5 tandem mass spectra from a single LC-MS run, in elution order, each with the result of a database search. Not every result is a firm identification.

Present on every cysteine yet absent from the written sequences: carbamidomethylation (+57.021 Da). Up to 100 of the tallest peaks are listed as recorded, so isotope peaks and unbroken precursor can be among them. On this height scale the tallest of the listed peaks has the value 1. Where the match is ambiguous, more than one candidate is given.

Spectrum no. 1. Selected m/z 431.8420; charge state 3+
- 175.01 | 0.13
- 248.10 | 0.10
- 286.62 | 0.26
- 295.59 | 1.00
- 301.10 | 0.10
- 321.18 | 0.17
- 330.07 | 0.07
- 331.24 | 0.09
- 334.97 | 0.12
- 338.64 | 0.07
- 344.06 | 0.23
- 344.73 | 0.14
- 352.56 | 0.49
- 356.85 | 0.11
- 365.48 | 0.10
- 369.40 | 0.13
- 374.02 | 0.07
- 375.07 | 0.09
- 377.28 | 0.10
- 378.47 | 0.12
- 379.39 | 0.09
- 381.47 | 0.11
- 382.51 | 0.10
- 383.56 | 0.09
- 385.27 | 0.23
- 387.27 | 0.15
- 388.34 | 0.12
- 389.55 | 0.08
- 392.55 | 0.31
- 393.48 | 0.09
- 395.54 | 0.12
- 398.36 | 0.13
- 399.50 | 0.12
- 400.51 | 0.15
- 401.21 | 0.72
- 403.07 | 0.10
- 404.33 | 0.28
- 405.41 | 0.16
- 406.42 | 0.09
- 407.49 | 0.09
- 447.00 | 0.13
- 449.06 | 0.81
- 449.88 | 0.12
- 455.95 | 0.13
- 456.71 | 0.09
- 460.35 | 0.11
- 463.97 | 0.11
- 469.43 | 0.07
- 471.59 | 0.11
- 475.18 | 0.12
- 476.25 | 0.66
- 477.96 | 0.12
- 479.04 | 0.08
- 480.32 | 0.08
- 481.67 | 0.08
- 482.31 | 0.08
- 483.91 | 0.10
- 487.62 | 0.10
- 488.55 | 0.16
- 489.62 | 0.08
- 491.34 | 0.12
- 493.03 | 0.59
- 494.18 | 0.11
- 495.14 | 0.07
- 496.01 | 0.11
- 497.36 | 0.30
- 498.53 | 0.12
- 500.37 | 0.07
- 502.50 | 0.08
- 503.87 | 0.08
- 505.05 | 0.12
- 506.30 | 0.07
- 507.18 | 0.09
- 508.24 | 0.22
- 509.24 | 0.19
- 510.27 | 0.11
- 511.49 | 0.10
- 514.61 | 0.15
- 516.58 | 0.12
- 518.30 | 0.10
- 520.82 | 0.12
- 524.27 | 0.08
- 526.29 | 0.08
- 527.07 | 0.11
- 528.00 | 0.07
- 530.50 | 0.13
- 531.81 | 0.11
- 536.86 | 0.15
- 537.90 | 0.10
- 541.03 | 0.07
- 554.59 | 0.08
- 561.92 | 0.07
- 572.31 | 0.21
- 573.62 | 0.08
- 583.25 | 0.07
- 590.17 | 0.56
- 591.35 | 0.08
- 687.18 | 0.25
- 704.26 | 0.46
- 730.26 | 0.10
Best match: YHCENPASCR, 0.95
Calculated monoisotopic mass: 1292.5026 Da
Stretches of unproven order: Y1-H2, C3-P6, A7-S8
Fragment matches:
295.59	y(5)++ or b(4)++
401.21	b(6)++
493.03	y(4)
590.17	b(4) or y(5)
352.56	b(5)++ or y(6)++
704.26	y(6) or b(5)
497.36	y(8)++
175.01	y(1)
334.97	y(2)
494.18	y(4) iso1
301.10	b(2)
480.32	b(8)++

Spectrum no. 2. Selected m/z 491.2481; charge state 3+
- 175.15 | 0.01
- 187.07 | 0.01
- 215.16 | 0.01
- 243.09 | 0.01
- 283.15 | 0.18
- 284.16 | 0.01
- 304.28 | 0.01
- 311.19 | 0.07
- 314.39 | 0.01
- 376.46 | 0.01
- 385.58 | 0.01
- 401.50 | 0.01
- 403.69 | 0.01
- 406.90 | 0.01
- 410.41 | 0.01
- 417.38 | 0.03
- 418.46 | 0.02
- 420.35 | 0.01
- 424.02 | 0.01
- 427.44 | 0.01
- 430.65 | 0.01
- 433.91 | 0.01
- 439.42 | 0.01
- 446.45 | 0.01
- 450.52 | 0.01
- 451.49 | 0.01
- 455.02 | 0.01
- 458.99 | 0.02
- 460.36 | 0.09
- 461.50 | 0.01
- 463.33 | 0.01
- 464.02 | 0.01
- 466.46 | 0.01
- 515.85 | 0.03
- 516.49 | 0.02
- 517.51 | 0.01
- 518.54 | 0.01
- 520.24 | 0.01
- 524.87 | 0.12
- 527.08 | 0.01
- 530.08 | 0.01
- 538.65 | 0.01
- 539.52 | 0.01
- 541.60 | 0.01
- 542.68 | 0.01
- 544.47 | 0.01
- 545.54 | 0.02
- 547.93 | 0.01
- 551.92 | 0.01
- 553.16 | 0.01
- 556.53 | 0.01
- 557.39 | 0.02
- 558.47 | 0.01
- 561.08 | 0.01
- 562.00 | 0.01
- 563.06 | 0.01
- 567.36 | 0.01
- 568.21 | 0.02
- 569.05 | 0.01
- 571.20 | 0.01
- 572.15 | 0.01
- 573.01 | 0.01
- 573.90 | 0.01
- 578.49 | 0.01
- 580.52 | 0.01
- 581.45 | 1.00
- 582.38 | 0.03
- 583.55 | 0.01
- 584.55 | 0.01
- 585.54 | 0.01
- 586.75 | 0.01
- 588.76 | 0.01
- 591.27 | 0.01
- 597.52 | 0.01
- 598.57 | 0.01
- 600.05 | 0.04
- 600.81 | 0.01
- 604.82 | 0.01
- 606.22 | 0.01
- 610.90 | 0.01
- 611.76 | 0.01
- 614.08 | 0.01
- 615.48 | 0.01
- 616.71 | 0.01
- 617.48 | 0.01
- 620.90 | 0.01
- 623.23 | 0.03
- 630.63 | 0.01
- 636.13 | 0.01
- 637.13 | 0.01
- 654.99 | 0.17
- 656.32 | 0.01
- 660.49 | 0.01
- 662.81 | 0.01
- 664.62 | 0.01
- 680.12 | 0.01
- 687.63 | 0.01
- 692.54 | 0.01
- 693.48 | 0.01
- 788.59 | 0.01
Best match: YFLEMQDKLER, 0.99
Calculated monoisotopic mass: 1470.7177 Da
Stretches of unproven order: M5-K8, L9-R11
Fragment matches:
581.45	y(9)++
283.15	a(2)
654.99	y(10)++
524.87	y(8)++
460.36	y(7)++
311.19	b(2)
515.85	y(8)-H2O++
417.38	y(3)

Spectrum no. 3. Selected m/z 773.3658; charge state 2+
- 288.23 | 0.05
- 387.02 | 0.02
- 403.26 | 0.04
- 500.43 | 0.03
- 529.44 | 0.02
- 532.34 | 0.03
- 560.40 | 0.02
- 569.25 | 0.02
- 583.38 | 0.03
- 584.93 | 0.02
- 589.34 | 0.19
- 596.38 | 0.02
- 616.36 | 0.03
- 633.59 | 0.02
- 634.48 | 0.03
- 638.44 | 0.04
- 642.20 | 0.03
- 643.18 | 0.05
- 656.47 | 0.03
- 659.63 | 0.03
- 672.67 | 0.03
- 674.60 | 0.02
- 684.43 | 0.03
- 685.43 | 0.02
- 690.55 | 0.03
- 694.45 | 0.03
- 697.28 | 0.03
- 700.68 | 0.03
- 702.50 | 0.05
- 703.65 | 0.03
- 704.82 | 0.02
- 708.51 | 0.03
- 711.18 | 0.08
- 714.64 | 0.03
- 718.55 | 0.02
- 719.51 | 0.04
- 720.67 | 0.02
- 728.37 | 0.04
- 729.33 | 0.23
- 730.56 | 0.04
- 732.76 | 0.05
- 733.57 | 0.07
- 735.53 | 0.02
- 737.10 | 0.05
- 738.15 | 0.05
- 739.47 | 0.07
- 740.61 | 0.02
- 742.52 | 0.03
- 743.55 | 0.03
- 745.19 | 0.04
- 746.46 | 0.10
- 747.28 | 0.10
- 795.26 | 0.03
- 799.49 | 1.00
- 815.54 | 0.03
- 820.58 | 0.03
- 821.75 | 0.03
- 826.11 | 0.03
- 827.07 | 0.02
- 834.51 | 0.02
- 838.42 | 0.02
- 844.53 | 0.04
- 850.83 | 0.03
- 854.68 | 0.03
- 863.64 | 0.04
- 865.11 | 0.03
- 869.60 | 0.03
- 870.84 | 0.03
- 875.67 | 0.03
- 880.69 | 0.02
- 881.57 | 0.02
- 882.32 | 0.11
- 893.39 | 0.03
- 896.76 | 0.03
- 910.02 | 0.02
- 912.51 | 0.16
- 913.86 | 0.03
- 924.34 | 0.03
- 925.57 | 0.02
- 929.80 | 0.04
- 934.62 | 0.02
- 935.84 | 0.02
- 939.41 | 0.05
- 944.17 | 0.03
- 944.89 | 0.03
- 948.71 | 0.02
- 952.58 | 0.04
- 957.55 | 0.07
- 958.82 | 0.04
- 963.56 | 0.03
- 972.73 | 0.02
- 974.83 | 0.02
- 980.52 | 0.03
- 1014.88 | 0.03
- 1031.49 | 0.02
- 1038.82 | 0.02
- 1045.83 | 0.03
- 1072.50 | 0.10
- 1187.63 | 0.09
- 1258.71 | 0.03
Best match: GTAEDCLPIGEDLR, 0.99
Calculated monoisotopic mass: 1544.7141 Da
Species: Mus musculus
Stretches of unproven order: G1-E4, L13-R14
Fragment matches:
799.49	y(7)
729.33	b(7)-H2O
589.34	y(5)
912.51	y(8)
1072.50	y(9)
747.28	b(7)
1187.63	y(10)
957.55	b(9)
702.50	y(6)
288.23	y(2)
403.26	y(3)
532.34	y(4)
684.43	y(6)-H2O
703.65	y(6) iso1

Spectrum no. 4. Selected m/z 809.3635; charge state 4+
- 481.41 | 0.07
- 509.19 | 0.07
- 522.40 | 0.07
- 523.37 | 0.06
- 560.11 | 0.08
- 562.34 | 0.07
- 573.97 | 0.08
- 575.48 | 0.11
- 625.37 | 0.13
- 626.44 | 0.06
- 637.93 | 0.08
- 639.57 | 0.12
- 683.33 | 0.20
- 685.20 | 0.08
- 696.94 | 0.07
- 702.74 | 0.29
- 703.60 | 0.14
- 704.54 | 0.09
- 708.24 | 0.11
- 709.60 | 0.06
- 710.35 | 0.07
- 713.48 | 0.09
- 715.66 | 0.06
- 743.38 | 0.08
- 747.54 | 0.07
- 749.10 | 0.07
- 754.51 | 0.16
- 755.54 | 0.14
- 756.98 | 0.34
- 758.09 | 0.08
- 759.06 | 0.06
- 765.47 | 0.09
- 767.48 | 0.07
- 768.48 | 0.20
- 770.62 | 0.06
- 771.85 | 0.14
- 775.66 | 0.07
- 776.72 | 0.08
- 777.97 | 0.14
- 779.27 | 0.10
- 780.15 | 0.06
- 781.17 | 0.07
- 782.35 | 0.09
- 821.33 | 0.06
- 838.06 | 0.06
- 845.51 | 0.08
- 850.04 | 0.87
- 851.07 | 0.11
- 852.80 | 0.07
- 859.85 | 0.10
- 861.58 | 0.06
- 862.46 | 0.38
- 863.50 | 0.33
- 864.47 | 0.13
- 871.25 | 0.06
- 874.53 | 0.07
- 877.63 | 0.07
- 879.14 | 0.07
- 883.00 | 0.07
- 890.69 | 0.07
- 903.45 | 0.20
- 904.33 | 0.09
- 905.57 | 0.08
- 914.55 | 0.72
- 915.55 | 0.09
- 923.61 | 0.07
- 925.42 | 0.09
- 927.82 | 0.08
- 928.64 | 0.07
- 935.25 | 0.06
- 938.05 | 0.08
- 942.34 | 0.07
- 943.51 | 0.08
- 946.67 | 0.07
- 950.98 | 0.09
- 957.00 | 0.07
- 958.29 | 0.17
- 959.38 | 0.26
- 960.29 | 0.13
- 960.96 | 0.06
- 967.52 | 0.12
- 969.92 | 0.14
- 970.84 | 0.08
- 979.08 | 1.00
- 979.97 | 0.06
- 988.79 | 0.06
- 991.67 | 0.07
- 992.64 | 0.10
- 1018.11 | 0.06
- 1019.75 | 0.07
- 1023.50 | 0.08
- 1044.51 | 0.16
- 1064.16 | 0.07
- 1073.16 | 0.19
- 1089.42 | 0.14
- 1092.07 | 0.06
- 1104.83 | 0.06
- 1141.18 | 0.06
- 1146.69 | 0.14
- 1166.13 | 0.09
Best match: LM(+15.99)EIGPEDMNMEEYKRWHEDYSLFR, 0.35 / LMEIGPEDM(+15.99)NMEEYKRWHEDYSLFR, 0.30 / LMEIGPEDMNM(+15.99)EEYKRWHEDYSLFR, 0.10
Fragment matches (top candidate):
979.08	y(14)++
850.04	b(14)++
768.48	b(13)++ or b(7)-H2O
782.35	y(6)-H2O
560.11	b(5)
685.20	y(5)
522.40	y(4)

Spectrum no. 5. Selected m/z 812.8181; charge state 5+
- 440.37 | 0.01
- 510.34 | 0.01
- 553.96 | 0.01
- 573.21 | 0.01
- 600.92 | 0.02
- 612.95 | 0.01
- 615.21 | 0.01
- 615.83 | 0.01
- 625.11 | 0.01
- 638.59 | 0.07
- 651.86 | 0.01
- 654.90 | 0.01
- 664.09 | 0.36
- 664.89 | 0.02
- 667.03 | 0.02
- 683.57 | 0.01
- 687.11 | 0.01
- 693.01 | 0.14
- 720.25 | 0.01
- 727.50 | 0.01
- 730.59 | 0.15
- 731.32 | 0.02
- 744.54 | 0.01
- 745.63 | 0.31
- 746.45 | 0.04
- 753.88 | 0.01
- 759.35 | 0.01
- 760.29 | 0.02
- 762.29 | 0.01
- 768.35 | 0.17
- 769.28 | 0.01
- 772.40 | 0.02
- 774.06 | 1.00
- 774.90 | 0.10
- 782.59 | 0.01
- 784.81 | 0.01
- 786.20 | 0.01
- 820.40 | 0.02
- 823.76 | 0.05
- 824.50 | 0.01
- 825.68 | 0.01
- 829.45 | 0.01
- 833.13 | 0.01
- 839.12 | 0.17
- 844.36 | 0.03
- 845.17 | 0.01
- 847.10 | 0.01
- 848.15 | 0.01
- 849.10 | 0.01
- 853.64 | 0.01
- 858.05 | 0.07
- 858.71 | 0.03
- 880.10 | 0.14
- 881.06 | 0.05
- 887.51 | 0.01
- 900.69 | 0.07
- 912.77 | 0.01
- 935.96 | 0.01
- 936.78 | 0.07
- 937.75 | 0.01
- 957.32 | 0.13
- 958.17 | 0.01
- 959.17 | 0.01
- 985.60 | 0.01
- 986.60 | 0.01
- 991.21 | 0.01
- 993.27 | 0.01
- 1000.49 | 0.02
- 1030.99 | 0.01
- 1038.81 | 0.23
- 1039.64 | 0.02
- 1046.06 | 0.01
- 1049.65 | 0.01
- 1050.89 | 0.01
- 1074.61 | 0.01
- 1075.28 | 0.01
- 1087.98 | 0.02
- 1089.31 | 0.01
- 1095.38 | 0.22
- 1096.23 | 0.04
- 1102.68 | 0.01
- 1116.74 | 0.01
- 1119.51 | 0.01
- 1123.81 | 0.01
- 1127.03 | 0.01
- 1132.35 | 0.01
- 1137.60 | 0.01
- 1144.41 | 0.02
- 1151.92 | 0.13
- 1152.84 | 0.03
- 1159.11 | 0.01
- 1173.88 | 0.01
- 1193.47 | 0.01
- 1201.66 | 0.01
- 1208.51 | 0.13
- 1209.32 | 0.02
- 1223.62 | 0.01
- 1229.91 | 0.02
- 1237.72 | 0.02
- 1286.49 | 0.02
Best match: KDPYGKPVDLWACGVILYILLVGYPPFWDEDQHR, 0.90
Calculated monoisotopic mass: 4059.0393 Da
Stretches of unproven order: K1-I16, P25-R34
Fragment matches:
774.06	y(12)++
664.09	y(10)++
745.63	y(11)++
1038.81	b(18)++
1095.38	b(19)++
839.12	b(22)+++
768.35	b(7)-H2O or b(20)+++
730.59	b(19)+++
880.10	y(14)++
693.01	b(18)+++
957.32	b(17)++
1208.51	b(21)++
1151.92	b(20)++
936.78	y(15)++
900.69	b(16)++
858.05	b(23)+++
638.59	b(17)+++

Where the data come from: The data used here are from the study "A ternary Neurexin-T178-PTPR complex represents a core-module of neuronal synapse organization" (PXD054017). Species in the dataset: Mus musculus and Rattus norvegicus. Experimental condition: material: brain membrane fraction; treatment: control IgG affinity purification; method: Orbitrap Elite, CID top10. The digest was prepared with trypsin. Peptides were fragmented with CID. Fragment tolerance: 0.5 m/z.